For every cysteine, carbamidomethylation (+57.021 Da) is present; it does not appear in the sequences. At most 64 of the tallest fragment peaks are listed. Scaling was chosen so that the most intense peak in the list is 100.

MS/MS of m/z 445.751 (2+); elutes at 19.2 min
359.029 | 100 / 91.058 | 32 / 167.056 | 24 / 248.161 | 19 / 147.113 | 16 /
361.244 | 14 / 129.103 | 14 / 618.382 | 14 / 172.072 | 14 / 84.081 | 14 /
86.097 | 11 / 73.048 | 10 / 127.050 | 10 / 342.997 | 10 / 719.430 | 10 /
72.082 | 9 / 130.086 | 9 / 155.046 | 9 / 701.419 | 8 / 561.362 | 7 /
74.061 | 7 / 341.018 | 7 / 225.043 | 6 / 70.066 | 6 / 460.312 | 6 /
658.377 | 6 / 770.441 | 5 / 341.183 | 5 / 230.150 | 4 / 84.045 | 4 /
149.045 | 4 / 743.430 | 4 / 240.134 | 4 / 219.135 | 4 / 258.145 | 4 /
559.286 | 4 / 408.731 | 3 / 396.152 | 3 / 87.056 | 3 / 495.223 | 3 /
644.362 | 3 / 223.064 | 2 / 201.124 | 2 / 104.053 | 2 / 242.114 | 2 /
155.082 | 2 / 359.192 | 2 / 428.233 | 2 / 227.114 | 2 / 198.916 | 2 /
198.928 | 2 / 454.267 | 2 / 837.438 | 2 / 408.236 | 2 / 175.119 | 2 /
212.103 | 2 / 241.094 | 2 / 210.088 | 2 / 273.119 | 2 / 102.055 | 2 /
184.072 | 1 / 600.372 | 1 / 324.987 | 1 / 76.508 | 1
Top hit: GNTGTVITK
Posterior probability: 99%
Could also be: -
Elemental formula: C37H67N11O14 | Matched intensity: 42% | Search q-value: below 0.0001 | Source protein: Carbamate kinase (yqeA, A0A0B7GV03) | Position in protein: 304-312 | Order not fixed by the main ion series: G1-N2
Fragment assignments: immonium V at 72.082 | immonium T at 74.061 | immonium K-NH3 at 84.081 | immonium L/I at 86.097 | immonium N at 87.056 | y1-H2O at 129.103 | y1-NH3 at 130.086 | y1 at 147.113 | b2-NH3 at 155.046 | b2 at 172.072 | y2-H2O at 230.150 | GTV-H2O internal at 240.134 | y2 at 248.161 | GTV internal at 258.145 | b3 at 273.119 | TGTV internal at 359.192 | y3 at 361.244 | y8-H2O++ at 408.236 | y8-NH3++ at 408.731 | y4 at 460.312 | y5 at 561.362 | y6-H2O at 600.372 | y6 at 618.382 | y7-H2O at 701.419 | y7 at 719.430

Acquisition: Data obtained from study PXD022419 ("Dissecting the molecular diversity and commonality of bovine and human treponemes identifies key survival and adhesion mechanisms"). Sample details: organism: Treponema phagedenis; material: cell pellet. Digestion protease: trypsin. The instrument in this experiment was Q Exactive.